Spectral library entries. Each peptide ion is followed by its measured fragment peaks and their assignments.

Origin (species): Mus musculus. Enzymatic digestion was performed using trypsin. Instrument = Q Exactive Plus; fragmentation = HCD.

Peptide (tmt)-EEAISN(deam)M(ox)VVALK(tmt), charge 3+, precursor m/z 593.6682
peak(101.071, 4) peak(102.055, 8) [immonium E] peak(110.071, 12) peak(120.081, 17) peak(136.075, 29)
peak(143.118, 6) [int VA-CO] peak(157.133, 5) peak(159.091, 7) peak(171.112, 8) [int VA] peak(171.149, 5) [int VV-CO]
peak(175.118, 10) peak(175.156, 5) peak(176.159, 8) peak(182.044, 5) peak(188.159, 4)
peak(199.071, 5) peak(199.143, 4) [int VV] peak(203.066, 9) [int SN(deam)] peak(219.115, 7) peak(230.170, 64) [intact tag]
peak(245.181, 4) [y2++] peak(248.180, 9) peak(263.069, 18) [int N(deam)M(ox)] peak(263.191, 5) peak(286.102, 6)
peak(329.238, 4) peak(332.090, 7) [int SN(deam)M(ox)-H2O] peak(336.691, 14) peak(346.264, 4) peak(350.101, 27) [int SN(deam)M(ox)]
peak(359.212, 8) [b1] peak(371.209, 3) peak(375.271, 4) peak(376.275, 100) [y1] peak(380.206, 4)
peak(428.715, 6) peak(444.265, 5) peak(454.274, 4) peak(463.308, 3) peak(473.328, 4)
peak(475.248, 9) peak(488.254, 17) [b2] peak(489.358, 60) [y2] peak(502.232, 4) peak(505.770, 7)
peak(511.237, 8) peak(514.775, 13) peak(531.294, 5) [a3] peak(549.366, 14) peak(559.291, 70) [b3]
peak(560.395, 90) [y3] peak(564.309, 4) peak(572.632, 6) peak(644.380, 6) [a4] peak(659.463, 41) [y4]
peak(672.375, 53) [b4] peak(741.393, 6) [b5-H2O] peak(758.530, 7) [y5] peak(759.406, 11) [b5] peak(856.423, 5) [b6-H2O]
peak(874.432, 71) [b6] peak(957.470, 11) [b7-CH4SO] peak(1021.467, 27) [b7] peak(1120.539, 6) [b8]
Confidence in the match: 99%

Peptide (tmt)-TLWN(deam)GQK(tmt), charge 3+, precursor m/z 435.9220
peak(100.112, 38) peak(101.071, 6) [immonium Q] peak(110.071, 5) peak(120.081, 4) peak(132.080, 8)
peak(136.075, 3) peak(145.060, 9) [int N(deam)G-CO] peak(157.125, 2) peak(159.091, 100) [immonium W] peak(165.620, 4)
peak(169.075, 4) peak(170.059, 12) peak(171.091, 5) peak(172.071, 7) peak(173.055, 7) [int N(deam)G]
peak(173.149, 4) peak(175.118, 4) peak(175.156, 7) peak(176.159, 7) peak(187.086, 20)
peak(188.159, 4) peak(190.082, 4) peak(211.086, 6) peak(230.169, 64) [intact tag] peak(243.665, 13)
peak(244.156, 11) [y2-NH3++] peak(248.180, 11) peak(255.144, 7) peak(263.190, 3) peak(264.154, 7)
peak(273.211, 9) peak(285.086, 8) peak(287.191, 10) peak(301.206, 14) peak(301.696, 7)
peak(303.222, 15) [a1] peak(313.206, 6) peak(331.217, 72) [b1] peak(341.123, 3) peak(372.279, 4)
peak(375.272, 2) peak(376.274, 84) [y1] peak(400.274, 6) peak(414.290, 4) peak(416.306, 20) [a2]
peak(426.290, 8) [b2-H2O] peak(430.285, 2) peak(444.300, 79) [b2] peak(486.326, 2) [y2-H2O] peak(487.306, 18) [y2-NH3]
peak(501.322, 3) peak(504.333, 17) [y2] peak(544.327, 10) [y3-NH3] peak(561.354, 20) [y3] peak(602.384, 8) [a3]
peak(616.348, 4) peak(630.378, 9) [b3] peak(641.343, 7) peak(659.355, 4) [y4-NH3] peak(676.381, 12) [y4]
peak(743.438, 17) peak(745.399, 3) [b4] peak(801.442, 3) peak(802.428, 3) [b5]
Confidence in the match: 99%

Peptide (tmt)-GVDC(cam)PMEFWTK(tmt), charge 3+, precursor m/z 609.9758
peak(102.055, 6) [immonium E] peak(103.054, 3) peak(116.016, 10) peak(120.081, 54) [immonium F] peak(132.080, 10)
peak(133.043, 9) [immonium C(cam)] peak(153.102, 6) peak(159.091, 58) [immonium W] peak(170.060, 3) peak(175.086, 8)
peak(176.159, 2) peak(187.086, 4) peak(188.159, 2) peak(201.105, 8) [int PM-CO] peak(229.100, 7) [int PM]
peak(230.169, 27) [intact tag] peak(231.112, 3) peak(248.180, 2) peak(249.123, 3) peak(251.146, 3)
peak(259.659, 3) peak(261.089, 3) [int ME] peak(285.657, 3) peak(287.190, 4) [b1] peak(306.159, 6) [int FW-CO]
peak(308.158, 2) peak(314.685, 3) peak(323.691, 7) [y3-NH3++] peak(331.161, 11) peak(333.199, 2)
peak(334.153, 3) [int FW] peak(334.183, 13) peak(358.142, 12) [int PME] peak(358.264, 5) [a2] peak(376.274, 48) [y1]
peak(379.688, 11) peak(386.259, 11) [b2] peak(403.286, 3) peak(433.295, 5) peak(459.312, 3) [y2-H2O]
peak(476.319, 3) peak(477.322, 81) [y2] peak(487.305, 3) peak(501.285, 53) [b3] peak(516.333, 2)
peak(518.312, 11) peak(570.307, 33) peak(633.321, 15) [a4] peak(645.391, 4) [y3-H2O] peak(660.314, 4)
peak(661.315, 100) [b4] peak(663.400, 37) [y3] peak(676.301, 2) peak(758.369, 5) [b5] peak(792.451, 2) [y4-H2O]
peak(810.468, 15) [y4] peak(861.413, 8) [a6] peak(889.408, 13) [b6] peak(921.498, 3) [y5-H2O] peak(939.510, 5) [y5]
peak(990.455, 7) [a7] peak(1018.448, 22) [b7] peak(1137.522, 2) [a8] peak(1165.518, 4) [b8]
Confidence in the match: 99%

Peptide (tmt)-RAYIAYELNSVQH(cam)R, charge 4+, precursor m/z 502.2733
peak(102.055, 11) [immonium E] peak(110.071, 19) [immonium H] peak(136.075, 39) [immonium Y] peak(158.092, 4) [y1-NH3] peak(159.112, 5)
peak(167.092, 28) peak(175.118, 20) [y1] peak(185.103, 5) [y2++] peak(195.087, 4) peak(207.112, 4)
peak(230.169, 27) [intact tag] peak(240.618, 6) [y3-NH3++] peak(248.180, 100) peak(277.140, 4) peak(278.124, 5)
peak(288.202, 7) peak(305.135, 6) peak(306.119, 9) peak(309.166, 5) peak(323.145, 6) [int QH(cam)]
peak(353.233, 11) peak(367.228, 6) [b4++] peak(369.198, 14) [y2] peak(376.275, 8) peak(388.751, 7)
peak(402.749, 32) [b5++] peak(402.900, 6) peak(422.242, 4) peak(426.775, 5) peak(432.228, 6)
peak(440.280, 4) [b2-NH3] peak(462.220, 4) peak(468.797, 4) peak(470.283, 12) peak(477.322, 5)
peak(477.804, 9) peak(479.246, 6) [y3-H2O] peak(480.227, 7) [y3-NH3] peak(484.280, 30) [b6++] peak(497.256, 32) [y3]
peak(517.845, 4) peak(531.844, 5) peak(533.274, 14) peak(534.803, 20) peak(548.801, 64) [b7++]
peak(581.262, 4) peak(582.843, 4) peak(588.384, 5) peak(596.325, 9) [y4] peak(603.343, 6) [b3-NH3]
peak(603.845, 7) peak(605.343, 14) [b8++] peak(609.845, 6) peak(632.356, 21) peak(646.357, 7)
peak(662.363, 11) [b9++] peak(681.891, 10) peak(683.355, 12) [y5] peak(696.871, 5) [b10-H2O++] peak(716.425, 4) [b4-NH3]
peak(797.401, 6) [y6] peak(804.490, 11) [b5] peak(967.547, 4) [b6] peak(1096.590, 9) [b7]
Confidence in the match: 90%